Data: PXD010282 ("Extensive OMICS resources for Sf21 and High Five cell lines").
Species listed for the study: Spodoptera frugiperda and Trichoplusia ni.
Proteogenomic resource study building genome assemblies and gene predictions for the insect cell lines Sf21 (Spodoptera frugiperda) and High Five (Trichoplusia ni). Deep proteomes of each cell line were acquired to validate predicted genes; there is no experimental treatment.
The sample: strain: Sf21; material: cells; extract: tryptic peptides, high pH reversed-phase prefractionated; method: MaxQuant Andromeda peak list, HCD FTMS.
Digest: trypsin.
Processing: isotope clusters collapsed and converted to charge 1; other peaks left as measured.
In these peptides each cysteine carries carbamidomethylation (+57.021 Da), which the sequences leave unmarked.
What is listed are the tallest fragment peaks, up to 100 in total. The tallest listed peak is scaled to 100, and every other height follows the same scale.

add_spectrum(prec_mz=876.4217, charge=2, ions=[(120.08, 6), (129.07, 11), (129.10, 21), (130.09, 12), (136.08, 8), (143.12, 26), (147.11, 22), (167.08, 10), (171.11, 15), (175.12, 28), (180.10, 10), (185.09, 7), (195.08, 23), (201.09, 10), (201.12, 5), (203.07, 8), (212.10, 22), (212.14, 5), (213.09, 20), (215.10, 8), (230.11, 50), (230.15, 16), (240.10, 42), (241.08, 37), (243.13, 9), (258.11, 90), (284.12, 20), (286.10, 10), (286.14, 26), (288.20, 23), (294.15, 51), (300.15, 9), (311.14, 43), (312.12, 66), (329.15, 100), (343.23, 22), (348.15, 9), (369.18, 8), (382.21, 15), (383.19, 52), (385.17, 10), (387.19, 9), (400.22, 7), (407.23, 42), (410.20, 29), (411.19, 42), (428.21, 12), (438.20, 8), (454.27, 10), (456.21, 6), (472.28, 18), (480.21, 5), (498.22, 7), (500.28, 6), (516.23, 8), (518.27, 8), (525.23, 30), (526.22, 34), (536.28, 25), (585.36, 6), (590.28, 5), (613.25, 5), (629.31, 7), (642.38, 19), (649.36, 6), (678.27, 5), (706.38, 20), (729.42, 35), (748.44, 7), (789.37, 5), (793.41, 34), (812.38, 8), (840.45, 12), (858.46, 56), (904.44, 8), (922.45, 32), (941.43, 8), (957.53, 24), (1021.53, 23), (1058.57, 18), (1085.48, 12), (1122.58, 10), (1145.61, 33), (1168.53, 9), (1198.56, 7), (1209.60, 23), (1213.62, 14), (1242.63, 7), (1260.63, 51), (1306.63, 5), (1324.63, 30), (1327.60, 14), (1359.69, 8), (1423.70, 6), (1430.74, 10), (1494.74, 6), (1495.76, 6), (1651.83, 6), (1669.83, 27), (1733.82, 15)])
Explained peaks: 147.11 = y1; 294.15 = y2; 407.23 = y3; 536.28 = y4; 649.36 = y5; 706.38 = y6; 793.41 = y7; 922.45 = y8; 1021.53 = y9; 1122.58 = y10; 1209.60 = y11; 1324.63 = y12; 1423.70 = y13; 1494.74 = y14; 258.11 = b2; 329.15 = b3; 428.21 = b4; 129.10 = y1-H2O; 130.09 = y1-NH3; 230.15 = y2-CH4SO; 343.23 = y3-CH4SO; 472.28 = y4-CH4SO; 518.27 = y4-H2O; 585.36 = y5-CH4SO; 642.38 = y6-CH4SO; 729.42 = y7-CH4SO; 858.46 = y8-CH4SO; 904.44 = y8-H2O; 957.53 = y9-CH4SO; 1058.57 = y10-CH4SO; 1145.61 = y11-CH4SO; 1260.63 = y12-CH4SO; 1306.63 = y12-H2O; 1359.69 = y13-CH4SO; 1430.74 = y14-CH4SO; 240.10 = b2-H2O; 241.08 = b2-NH3; 311.14 = b3-H2O; 312.12 = b3-NH3; 410.20 = b4-H2O; 411.19 = b4-NH3; 525.23 = b5-H2O; 526.22 = b5-NH3; 613.25 = b6-NH3; 941.43 = b9-H2O; 1085.48 = b11-H2O; 1198.56 = b12-H2O; 1327.60 = b13-H2O; 230.11 = a2; 400.22 = a4; 143.12 = int AV-CO; 171.11 = int AV; 201.09 = int EA; 201.12 = int TV; 203.07 = int DS; 215.10 = int VD; 243.13 = int LE; 286.14 = int AVD; 300.15 = int EAV; 387.19 = int ESGL
Suggested sequence: QEAVDSTVESGLELM[+15.9949]K 99%
Modified residues: oxidation on M15
Formula: C72H122N18O30S
Theoretical neutral mass: 1750.8295 Da
Matched intensity: 75%
Cleavages seen: 14 of 15
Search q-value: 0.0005
Residues whose order the peaks leave open: Q1-E2